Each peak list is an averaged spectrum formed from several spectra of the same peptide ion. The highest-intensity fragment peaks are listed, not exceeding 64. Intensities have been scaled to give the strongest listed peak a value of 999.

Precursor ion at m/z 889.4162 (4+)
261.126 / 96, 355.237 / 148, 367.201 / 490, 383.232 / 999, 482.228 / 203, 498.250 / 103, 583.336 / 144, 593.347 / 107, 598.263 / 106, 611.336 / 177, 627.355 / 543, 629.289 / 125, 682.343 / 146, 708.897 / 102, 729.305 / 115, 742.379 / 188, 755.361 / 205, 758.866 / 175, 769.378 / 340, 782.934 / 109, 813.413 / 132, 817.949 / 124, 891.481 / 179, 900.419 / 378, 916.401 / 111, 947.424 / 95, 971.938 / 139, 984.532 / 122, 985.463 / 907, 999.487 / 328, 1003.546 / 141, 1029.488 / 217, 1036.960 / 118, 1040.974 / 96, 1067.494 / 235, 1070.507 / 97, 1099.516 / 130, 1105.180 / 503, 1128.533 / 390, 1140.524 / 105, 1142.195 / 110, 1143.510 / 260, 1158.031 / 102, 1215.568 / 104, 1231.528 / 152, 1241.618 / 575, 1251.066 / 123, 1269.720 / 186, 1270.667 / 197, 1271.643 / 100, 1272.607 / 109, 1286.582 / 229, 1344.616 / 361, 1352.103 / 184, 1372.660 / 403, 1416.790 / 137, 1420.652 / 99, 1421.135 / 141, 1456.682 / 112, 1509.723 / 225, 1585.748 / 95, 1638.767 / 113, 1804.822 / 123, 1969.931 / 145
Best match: LQLGGVFHMATDWEPYAEHMLEVMSSIDGYK (confident)
Modified residues: none
Theoretical neutral mass: 3553.6356 Da
Explained intensity: 51%
Protein match: tRNA (guanine-N(7)-)-methyltransferase (trmB, P0A8I5)
Protein's organism: Escherichia coli
Order not fixed by the main ion series: L1-Q2, G4-F7, T11-E14, P15-A17, S26-I27, G29-K31
Peak assignments:
261.126 / 96 internal PY, 355.237 / 148 b(3), 367.201 / 490 y(3), 383.232 / 999 ?, 482.228 / 203 y(4), 498.250 / 103 ?, 583.336 / 144 ?, 593.347 / 107 ?, 598.263 / 106 internal PYAEH, 611.336 / 177 ?, 627.355 / 543 ?, 629.289 / 125 ?, 682.343 / 146 y(6), 708.897 / 102 ?, 729.305 / 115 internal PYAEHM, 742.379 / 188 ?, 755.361 / 205 y(13)^2, 758.866 / 175 ?, 769.378 / 340 y(7), 782.934 / 109 ?, 813.413 / 132 ?, 817.949 / 124 ?, 891.481 / 179 ?, 900.419 / 378 y(8), 916.401 / 111 ?, 947.424 / 95 y(24)^3, 971.938 / 139 ?, 984.532 / 122 ?, 985.463 / 907 y(17)^2, 999.487 / 328 y(9), 1003.546 / 141 ?, 1029.488 / 217 ?, 1036.960 / 118 ?, 1040.974 / 96 y(18)-H2O^2, 1067.494 / 235 y(28)^3, 1070.507 / 97 ?, 1099.516 / 130 ?, 1105.180 / 503 y(29)^3, 1128.533 / 390 y(10), 1140.524 / 105 ?, 1142.195 / 110 ?, 1143.510 / 260 ?, 1158.031 / 102 ?, 1215.568 / 104 ?, 1231.528 / 152 ?, 1241.618 / 575 y(11), 1251.066 / 123 y(21)^2, 1269.720 / 186 ?, 1270.667 / 197 ?, 1271.643 / 100 ?, 1272.607 / 109 ?, 1286.582 / 229 y(22)^2, 1344.616 / 361 ?, 1352.103 / 184 y(23)^2, 1372.660 / 403 y(12), 1416.790 / 137 ?, 1420.652 / 99 ?, 1421.135 / 141 ?, 1456.682 / 112 ?, 1509.723 / 225 y(13), 1585.748 / 95 b(14), 1638.767 / 113 y(14), 1804.822 / 123 ?, 1969.931 / 145 y(17)

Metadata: The sample was prepared from Escherichia coli. The experiment used HCD for fragmentation.